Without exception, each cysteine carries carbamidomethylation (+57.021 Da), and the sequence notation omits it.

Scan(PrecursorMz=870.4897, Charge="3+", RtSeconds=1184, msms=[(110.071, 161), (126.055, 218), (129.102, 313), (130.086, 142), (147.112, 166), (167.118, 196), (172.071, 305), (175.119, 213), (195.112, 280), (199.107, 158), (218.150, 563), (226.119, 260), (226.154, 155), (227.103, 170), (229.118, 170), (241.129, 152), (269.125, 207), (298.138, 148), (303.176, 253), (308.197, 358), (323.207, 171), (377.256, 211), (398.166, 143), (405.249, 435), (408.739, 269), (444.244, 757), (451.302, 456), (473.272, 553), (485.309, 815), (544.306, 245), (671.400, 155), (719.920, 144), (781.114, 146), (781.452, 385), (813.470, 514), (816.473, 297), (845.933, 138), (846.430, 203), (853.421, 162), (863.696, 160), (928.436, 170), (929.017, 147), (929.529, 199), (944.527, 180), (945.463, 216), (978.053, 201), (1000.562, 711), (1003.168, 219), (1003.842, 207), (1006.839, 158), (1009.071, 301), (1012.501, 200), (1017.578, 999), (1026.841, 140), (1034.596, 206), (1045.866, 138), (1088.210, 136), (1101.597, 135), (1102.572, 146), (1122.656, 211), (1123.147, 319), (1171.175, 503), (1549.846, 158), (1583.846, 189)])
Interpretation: GNPPPIPPKKPGLSQTPSPPHPQLK (high)
Error: -0.6 ppm
Explained intensity: 50%
Backbone bonds with an ion: 10 of 24
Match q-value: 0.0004
Protein: Cortactin-binding protein 2 (CTTNBP2, Q8WZ74)
Position in protein: 540-564
Protein's organism: Homo sapiens
Order not shown by the fragments: G1-N2, P5-I6, P7-K10, P11-Q15, P17-S18, P19-H21, P22-L24
Ions assigned:
147.11	y1
485.31	y4
816.47	y7
408.74	y7^2
1000.56	y9
1101.60	y10
1583.85	y15
1017.58	y19^2
1122.66	y21^2
1171.18	y22^2
781.11	y22^3
813.47	y23^3
172.07	b2
269.13	b3
129.10	y1-H2O
130.09	y1-NH3
303.18	y5-NH3^2
1009.07	y19-NH3^2
241.13	a3
308.20	int(PPI)
323.21	int(PPK)
405.25	int(PPPI)
451.30	int(PPKK)
110.07	imm(H)
781.45	y22^3 13C

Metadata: Sampled organism(s): Homo sapiens. Experimental condition: run type: fraction series; material: purified dynactin complex from brain; treatment: BS3 crosslinking; dose: 1.5 mM BS3; time: 2 hours crosslinking at 4 °C; extract: peptide size exclusion crosslink enrichment; fraction: SEC fraction 10. Protein cleavage by trypsin. Instrument of acquisition: Orbitrap Fusion Lumos.